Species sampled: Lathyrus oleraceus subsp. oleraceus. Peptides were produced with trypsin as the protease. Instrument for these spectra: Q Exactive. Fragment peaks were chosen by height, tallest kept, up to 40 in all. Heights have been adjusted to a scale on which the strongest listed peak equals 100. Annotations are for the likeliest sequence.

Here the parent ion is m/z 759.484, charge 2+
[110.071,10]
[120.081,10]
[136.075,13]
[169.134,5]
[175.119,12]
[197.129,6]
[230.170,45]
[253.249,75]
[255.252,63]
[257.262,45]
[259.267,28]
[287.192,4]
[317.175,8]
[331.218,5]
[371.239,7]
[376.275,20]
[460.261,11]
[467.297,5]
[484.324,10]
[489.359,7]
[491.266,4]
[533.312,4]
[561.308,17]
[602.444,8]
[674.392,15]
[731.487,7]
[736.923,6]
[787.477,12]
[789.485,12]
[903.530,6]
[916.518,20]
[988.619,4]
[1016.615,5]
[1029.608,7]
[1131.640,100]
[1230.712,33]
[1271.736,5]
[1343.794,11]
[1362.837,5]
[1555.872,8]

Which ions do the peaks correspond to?
  230.170 intact tag
  331.218 b1
  376.275 y1
  460.261 b2
  489.359 y2
  533.312 a3
  561.308 b3
  602.444 y3
  674.392 b4
  731.487 y4
  787.477 b5
  916.518 b6
  1029.608 b7

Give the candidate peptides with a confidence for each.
{"[TMT6plex]-TETLLELLK[TMT6plex]": 0.99}
Likely interfering peptide: [TMT6plex]-SK[TMT6plex]DGGIDVIETYVFWNLHEPVR (4+), giving y1 175.119, y3 371.239, b3 789.485, b5 903.530, b6 1016.615, b7 1131.640, b8 1230.712, b9 1343.794